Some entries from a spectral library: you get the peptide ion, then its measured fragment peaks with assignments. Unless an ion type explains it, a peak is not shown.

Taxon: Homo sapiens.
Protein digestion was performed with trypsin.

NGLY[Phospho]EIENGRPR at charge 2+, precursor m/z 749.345
272.173 22 y2
485.753 17 y8++
511.160 15 b4-NH3
528.194 18 b4
599.337 10 y5
640.205 10 b5-NH3
657.227 10 b5
663.814 13 y10++
692.335 10 y11++
728.383 21 y6
740.354 12 prec-H2O++
740.836 89 prec-NH3++
741.334 100 prec-NH3++ isotope
770.326 10 b6
899.362 10 b7
1213.541 19 y9
ID confidence: 0.99

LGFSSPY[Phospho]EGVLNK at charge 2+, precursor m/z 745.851
387.201 12 b4-H2O
491.224 13 y8-H2O++
492.244 14 b5
500.232 14 y8++
530.327 25 y5
535.240 14 y9-NH3++
543.741 16 y9++
587.254 27 y10++
659.373 14 y6
736.846 61 prec-H2O++
981.429 13 y8-H2O
999.455 100 y8
1018.396 18 b9
1086.500 29 y9
1173.521 14 y10
ID confidence: 0.99

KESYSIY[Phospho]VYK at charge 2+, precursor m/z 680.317
258.143 10 b2
292.166 9 y2-H2O
310.178 23 y2
345.175 18 b3
444.153 8 int SIY[Phospho]
508.242 19 b4
631.328 8 prec-H3PO4++
652.274 22 y4
671.315 39 prec-H2O++
671.808 58 prec-NH3++
690.349 23 b6-H2O
708.354 18 b6
765.358 24 y5
852.393 48 y6
951.389 11 b7
1015.447 18 y7
1050.464 40 b8
1084.474 9 y8-H2O
1102.489 100 y8
1196.500 9 b9-NH3
1213.517 14 b9
ID confidence: 0.99

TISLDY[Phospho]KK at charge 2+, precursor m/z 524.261
215.135 4 b2
316.146 3 int SLD
417.192 4 y6++
472.149 4 int LDY[Phospho]
473.734 5 y7++
474.237 6 y7++ isotope
487.160 4 int DY[Phospho]K
633.261 11 y4
746.344 8 y5
815.373 7 y6-H2O
833.381 100 y6
ID confidence: 0.98

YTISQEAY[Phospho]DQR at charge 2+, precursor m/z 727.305
247.107 4 b2-H2O
265.117 23 b2
303.177 15 y2
360.190 18 b3-H2O
418.205 13 y3
430.229 6 int TISQ
447.224 8 b4-H2O
465.234 22 b4
486.189 6 y7-H2O++
495.191 9 y7++
538.710 15 y8++
575.286 6 b5-H2O
586.737 12 y9-NH3++
593.288 16 b5
595.248 37 y9++
645.774 6 y10++
661.233 32 y4
718.302 14 prec-H2O++
718.799 25 prec-NH3++
722.340 15 b6
732.273 70 y5
843.309 13 y6-H2O
861.315 59 y6
971.353 5 y7-H2O
972.349 30 y7-NH3
989.371 37 y7
1036.406 5 b8
1058.385 5 y8-H2O
1059.392 6 y8-NH3
1076.404 100 y8
1151.426 6 b9
1189.490 30 y9
ID confidence: 0.99